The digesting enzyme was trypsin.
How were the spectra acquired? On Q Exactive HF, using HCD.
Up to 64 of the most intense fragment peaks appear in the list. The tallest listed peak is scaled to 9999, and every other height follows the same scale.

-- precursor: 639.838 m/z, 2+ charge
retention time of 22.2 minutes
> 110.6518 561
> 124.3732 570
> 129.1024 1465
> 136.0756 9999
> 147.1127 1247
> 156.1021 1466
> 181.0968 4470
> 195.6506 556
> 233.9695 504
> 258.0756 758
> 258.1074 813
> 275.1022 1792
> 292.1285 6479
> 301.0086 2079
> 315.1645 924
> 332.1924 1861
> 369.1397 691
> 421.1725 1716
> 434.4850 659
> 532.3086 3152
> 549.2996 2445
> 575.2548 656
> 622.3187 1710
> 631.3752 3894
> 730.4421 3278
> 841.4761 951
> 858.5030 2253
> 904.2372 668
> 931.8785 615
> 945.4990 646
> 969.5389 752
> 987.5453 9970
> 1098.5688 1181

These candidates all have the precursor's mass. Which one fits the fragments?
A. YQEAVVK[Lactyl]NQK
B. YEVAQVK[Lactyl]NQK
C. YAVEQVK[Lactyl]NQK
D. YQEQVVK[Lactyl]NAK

Answer: D
The counts of b and y ions that match are 5 for A, 1 for B, 2 for C and 9 for D.

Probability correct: 90%
Peak annotations:
y1: 147.1127
y3: 332.1924
y4: 532.3086
y5: 631.3752
y6: 730.4421
y7: 858.5030
y8: 987.5453
b2: 292.1285
b3: 421.1725
y1-H2O: 129.1024
y3-NH3: 315.1645
y7-NH3: 841.4761
y8-H2O: 969.5389
y9-NH3: 1098.5688
y9-H2O++: 549.2996
b2-NH3: 275.1022
internal QE: 258.1074
imm Y: 136.0756